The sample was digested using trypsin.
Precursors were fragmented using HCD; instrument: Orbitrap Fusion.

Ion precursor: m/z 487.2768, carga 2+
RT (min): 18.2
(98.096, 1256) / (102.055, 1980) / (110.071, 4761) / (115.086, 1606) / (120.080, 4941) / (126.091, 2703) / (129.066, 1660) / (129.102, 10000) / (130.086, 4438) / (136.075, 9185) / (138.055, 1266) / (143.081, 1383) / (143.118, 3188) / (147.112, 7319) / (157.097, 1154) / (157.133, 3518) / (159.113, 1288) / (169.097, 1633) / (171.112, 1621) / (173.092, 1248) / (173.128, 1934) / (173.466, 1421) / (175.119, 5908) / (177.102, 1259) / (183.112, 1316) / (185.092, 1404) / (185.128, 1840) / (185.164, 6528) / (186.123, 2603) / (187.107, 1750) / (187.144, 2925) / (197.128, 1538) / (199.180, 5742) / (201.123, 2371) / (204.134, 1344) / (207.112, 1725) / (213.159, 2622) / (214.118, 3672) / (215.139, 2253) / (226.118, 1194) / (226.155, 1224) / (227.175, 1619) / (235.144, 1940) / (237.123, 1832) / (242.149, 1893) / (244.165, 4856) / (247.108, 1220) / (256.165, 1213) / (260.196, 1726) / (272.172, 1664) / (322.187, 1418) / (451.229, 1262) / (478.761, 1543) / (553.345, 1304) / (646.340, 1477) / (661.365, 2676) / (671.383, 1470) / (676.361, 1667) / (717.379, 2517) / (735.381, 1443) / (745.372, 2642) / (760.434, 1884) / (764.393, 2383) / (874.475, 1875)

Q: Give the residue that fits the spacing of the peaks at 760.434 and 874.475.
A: Measured gap 114.041 versus residue mass 114.043: a match to asparagine (N).

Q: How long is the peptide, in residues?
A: 8 residues in total.

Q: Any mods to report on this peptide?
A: No.

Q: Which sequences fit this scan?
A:
  VNVYHTLK, 0.98

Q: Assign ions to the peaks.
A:
ion	m/z
imm(H)	110.071
y1-H2O	129.102
y1-NH3	130.086
imm(Y)	136.075
y1	147.112
a2	186.123
b2	214.118
y2	260.196
p-NH3++	478.761
y5	661.365
y6	760.434
y7	874.475